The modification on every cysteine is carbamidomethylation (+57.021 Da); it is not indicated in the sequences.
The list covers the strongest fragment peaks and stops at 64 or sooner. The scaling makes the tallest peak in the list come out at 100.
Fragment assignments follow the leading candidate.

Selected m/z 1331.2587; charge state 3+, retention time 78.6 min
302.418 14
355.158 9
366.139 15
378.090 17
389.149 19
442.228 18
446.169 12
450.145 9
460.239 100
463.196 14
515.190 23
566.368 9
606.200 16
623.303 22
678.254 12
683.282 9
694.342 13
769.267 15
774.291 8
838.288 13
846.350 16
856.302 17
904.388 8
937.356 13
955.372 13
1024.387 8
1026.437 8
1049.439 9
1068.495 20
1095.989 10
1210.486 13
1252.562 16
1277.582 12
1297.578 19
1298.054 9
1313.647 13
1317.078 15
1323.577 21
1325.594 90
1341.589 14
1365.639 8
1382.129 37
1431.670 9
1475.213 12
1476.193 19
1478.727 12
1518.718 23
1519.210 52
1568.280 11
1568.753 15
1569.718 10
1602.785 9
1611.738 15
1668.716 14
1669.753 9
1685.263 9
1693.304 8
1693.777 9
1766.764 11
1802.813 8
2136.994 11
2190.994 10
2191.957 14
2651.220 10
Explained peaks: [(378.09, "int. CGC"), (389.15, "b3"), (442.23, "y4-H2O"), (446.17, "b4"), (460.24, "y4"), (515.19, "int. PGCAE"), (606.20, "b5"), (623.30, "y5"), (694.34, "y6"), (769.27, "b6"), (838.29, "b7-H2O"), (856.30, "b7"), (937.36, "b8-H2O"), (955.37, "b8"), (1024.39, "b9-H2O"), (1026.44, "y9"), (1210.49, "b11-H2O"), (1277.58, "y22 2+"), (1317.08, "y23-H2O 2+"), (1323.58, "b12-H2O"), (1325.59, "prec-NH3 3+"), (1341.59, "b12"), (1519.21, "y27 2+"), (1568.75, "y28 2+"), (1602.79, "y14"), (1685.26, "b30 2+"), (1693.78, "y30 2+"), (1766.76, "b31 2+"), (2136.99, "y18"), (2651.22, "y23")]
First choice: DLCGCYSVSSVLPGCAEPWNHGK(me3)TFTCTAAYPESK
Probability correct: 0.25

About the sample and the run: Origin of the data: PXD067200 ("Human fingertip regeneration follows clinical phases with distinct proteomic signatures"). Biological source: Homo sapiens. Conditions of this sample: material: wound fluid; clinical group: fingertip amputation wound; treatment: silicone finger cap. The digest was prepared with trypsin. The spectra were recorded on Q Exactive HF.